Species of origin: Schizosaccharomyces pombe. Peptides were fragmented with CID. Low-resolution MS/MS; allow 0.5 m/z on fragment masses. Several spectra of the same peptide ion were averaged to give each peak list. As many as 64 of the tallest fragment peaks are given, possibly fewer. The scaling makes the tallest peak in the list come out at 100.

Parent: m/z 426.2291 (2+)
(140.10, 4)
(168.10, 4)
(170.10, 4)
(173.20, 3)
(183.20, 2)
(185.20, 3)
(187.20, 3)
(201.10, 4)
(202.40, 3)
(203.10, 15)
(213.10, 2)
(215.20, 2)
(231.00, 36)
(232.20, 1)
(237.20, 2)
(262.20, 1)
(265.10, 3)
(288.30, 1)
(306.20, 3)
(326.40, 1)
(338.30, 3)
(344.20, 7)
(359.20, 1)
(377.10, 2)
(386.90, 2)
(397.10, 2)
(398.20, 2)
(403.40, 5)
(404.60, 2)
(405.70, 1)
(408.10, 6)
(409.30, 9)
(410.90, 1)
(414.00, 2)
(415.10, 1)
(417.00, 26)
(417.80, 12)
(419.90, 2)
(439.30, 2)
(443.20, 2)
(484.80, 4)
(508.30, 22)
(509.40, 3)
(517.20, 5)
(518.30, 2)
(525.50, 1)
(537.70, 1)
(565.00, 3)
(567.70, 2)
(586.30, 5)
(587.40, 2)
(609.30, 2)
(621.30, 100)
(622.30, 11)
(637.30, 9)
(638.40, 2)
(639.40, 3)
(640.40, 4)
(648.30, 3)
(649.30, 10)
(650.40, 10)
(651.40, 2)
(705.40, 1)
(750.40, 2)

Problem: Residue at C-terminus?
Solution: K, that is, lysine.

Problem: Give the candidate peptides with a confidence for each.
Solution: TEIVFDK [near certain, 99%]

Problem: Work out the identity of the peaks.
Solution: 203.10 = a2; 231.00 = b2; 344.20 = b3; 409.30 = y3; 417.00 = p-H2O 2+; 443.20 = b4; 508.30 = y4; 509.40 = y4 iso1; 621.30 = y5; 622.30 = y5 iso1

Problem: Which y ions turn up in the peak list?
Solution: y3, y4 and y5.